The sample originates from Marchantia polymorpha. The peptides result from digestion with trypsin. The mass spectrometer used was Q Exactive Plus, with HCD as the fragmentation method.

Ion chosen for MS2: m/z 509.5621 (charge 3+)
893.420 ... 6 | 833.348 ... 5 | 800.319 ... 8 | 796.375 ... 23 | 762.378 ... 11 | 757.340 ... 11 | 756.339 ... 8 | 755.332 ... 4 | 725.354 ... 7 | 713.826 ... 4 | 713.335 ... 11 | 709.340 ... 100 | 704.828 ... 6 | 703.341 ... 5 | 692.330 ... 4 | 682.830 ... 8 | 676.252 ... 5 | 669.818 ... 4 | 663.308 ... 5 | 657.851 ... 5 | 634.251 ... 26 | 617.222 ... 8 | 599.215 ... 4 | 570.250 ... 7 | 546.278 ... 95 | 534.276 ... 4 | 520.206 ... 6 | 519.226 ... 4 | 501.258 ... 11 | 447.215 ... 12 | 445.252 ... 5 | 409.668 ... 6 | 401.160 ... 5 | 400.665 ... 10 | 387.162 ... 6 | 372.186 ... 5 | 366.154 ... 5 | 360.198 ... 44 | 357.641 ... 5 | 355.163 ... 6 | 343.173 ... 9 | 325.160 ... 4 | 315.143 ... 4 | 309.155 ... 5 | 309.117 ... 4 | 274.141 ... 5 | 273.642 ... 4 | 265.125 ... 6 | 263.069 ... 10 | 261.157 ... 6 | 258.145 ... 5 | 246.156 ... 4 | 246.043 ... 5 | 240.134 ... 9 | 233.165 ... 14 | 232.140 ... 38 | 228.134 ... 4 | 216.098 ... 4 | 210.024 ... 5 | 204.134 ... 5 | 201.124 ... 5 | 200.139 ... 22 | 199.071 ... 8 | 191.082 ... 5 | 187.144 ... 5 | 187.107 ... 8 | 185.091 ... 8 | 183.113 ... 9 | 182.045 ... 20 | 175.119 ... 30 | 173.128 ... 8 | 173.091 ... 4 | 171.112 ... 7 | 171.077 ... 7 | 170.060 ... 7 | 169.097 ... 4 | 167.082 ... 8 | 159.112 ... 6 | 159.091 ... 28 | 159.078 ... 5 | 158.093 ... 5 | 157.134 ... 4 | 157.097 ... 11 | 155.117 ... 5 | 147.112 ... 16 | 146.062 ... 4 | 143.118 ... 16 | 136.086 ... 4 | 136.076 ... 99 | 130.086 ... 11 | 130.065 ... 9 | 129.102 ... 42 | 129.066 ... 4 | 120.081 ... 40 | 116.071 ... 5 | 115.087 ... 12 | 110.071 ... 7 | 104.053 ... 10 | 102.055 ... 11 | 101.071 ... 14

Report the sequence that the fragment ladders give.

Precursor m/z = 509.5621, charge = 3+, neutral mass = 1525.664 Da.

y ions, from the C-terminus, starting at water plus a proton (19.018):
y1 175.119: +156.101 = R
y2 232.140: +57.021 = G
y3 360.198: +128.058 = Q
y4 546.278: +186.080 = W
y5 709.340: +163.062 = Y
y6 796.375: +87.035 = S
y7 893.420: +97.045 = P
MH+ exceeds the last y ion by 633.25, corresponding to residues not identified by this step

With a proton (1.007) as the starting point, the b ladder from the N-terminus reads:
b2 263.069: +262.062 = a gap that fits D + M(+15.99), or M + M (order open)
b4 520.206: +257.137 = a gap that fits E + K, or R + T (order open)
b5 634.251: +114.045 = N

Together the steps give [262.062][257.137]NPSYWQGR, with each open stretch written as its mass.

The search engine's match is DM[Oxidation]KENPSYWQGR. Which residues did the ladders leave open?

DM[Oxidation] accounts for the 262.062 gap (calc. 262.062).
KE accounts for the 257.137 gap (calc. 257.138).
Peptide mass: 1525.662 Da (calculated).

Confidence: 99%
Ion assignments: 101.071 = imm Q, 102.055 = imm E, 104.053 = imm M, 136.076 = imm Y, 157.097 = internal PS-CO, 158.093 = y1-NH3, 159.091 = imm W, 167.082 = internal PS-H2O, 175.119 = y1, 185.091 = internal PS, 199.071 = b2-CH4SO, 232.140 = y2, 240.134 = internal KE-H2O, 258.145 = internal KE, 263.069 = b2, 265.125 = y4-NH3^2, 273.642 = y4^2, 309.117 = b5-NH3^2, 315.143 = internal WQ, 343.173 = y3-NH3, 357.641 = b6-NH3^2, 360.198 = y3, 366.154 = b6^2, 372.186 = internal KEN, 400.665 = b7-H2O^2, 401.160 = b7-NH3^2, 409.668 = b7^2, 447.215 = y7^2, 519.226 = internal M[Oxidation]KEN, 520.206 = b4, 546.278 = y4, 570.250 = b5-CH4SO, 617.222 = b5-NH3, 634.251 = b5, 709.340 = y5, 796.375 = y6, 800.319 = b7-H2O, 893.420 = y7